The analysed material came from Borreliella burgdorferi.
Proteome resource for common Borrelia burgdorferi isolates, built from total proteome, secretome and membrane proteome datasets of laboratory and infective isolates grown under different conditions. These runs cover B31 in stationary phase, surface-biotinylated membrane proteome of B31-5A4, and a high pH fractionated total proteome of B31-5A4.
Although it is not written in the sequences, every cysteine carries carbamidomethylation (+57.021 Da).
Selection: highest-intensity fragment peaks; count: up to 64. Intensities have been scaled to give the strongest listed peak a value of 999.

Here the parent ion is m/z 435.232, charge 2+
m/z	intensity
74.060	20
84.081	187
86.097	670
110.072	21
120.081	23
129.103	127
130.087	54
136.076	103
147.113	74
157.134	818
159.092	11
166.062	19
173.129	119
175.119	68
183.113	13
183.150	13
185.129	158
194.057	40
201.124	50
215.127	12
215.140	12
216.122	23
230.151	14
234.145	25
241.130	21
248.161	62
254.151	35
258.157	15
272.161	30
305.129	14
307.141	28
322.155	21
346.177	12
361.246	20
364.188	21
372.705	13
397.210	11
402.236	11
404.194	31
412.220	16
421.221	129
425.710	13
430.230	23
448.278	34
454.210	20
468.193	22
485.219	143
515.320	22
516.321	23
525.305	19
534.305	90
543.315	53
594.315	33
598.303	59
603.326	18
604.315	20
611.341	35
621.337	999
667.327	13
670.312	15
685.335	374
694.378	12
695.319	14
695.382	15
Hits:
#1 AISLYM(ox)R: 99%
Mods: oxidation on M6
Molecular formula: C38H64N10O11S
Intensity explained: 76%
Stretches of unproven order: A1-I2
Ion assignments: {"86.097": "imm L/I", "136.076": "imm Y", "157.134": "a2", "173.129": "int. IS-CO", "175.119": "y1", "183.113": "int. IS-H2O", "185.129": "b2", "201.124": "int. IS", "254.151": "b3-H2O", "258.157": "y2-CH4SO", "272.161": "b3", "305.129": "y2-NH3", "322.155": "y2", "346.177": "int. SLY-H2O", "364.188": "int. SLY", "421.221": "y3-CH4SO", "468.193": "y3-NH3", "485.219": "y3", "534.305": "y4-CH4SO", "598.303": "y4", "621.337": "y5-CH4SO", "667.327": "y5-H2O", "685.335": "y5"}